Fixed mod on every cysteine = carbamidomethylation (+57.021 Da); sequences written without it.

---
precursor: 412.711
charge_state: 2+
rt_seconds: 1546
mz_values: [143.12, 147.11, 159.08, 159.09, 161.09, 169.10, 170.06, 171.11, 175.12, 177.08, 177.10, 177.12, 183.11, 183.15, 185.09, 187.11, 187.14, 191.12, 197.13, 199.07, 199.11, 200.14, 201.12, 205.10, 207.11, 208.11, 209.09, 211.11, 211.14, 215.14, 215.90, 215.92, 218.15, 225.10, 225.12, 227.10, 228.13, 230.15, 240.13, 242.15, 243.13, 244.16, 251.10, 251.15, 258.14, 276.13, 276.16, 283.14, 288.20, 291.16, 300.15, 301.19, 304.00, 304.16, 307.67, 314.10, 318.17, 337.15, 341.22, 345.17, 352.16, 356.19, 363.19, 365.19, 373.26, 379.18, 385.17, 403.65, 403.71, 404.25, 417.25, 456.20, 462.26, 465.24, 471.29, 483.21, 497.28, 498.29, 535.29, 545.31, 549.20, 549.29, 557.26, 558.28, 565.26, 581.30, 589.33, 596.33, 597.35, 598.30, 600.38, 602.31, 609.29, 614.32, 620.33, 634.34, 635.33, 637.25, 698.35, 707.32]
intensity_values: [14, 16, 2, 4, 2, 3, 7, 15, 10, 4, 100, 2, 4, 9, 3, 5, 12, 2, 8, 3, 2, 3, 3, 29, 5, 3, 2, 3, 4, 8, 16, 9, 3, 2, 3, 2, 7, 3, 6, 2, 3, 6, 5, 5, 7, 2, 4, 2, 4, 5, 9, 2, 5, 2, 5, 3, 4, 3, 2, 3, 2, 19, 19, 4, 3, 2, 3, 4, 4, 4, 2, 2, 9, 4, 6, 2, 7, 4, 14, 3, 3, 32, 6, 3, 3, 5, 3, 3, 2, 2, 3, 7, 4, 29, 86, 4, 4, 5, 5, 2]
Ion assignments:
147.11 y1
276.16 y2
363.19 y3
462.26 y4
549.29 y5
620.33 y6
205.10 b2
258.14 y2-H2O
345.17 y3-H2O
602.31 y6-H2O
177.10 a2
403.71 parent-H2O 2+
159.08 internal AS
169.10 internal SV-H2O
187.11 internal SV
Call: GFASVSEK, 99%
Modifications: none | Calculated monoisotopic mass: 823.4076 Da | Explained intensity: 44% | Cleavages seen: 6 of 7 | From protein: Dynein axonemal assembly factor 10 (DNAAF10, Q29RZ9) | Position in protein: 249-256

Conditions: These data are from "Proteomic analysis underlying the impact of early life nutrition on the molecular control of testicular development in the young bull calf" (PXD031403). This sample is of Bos taurus origin. Conditions of this sample: material: testes parenchyma. Enzyme: trypsin. Setup: Q Exactive, HCD.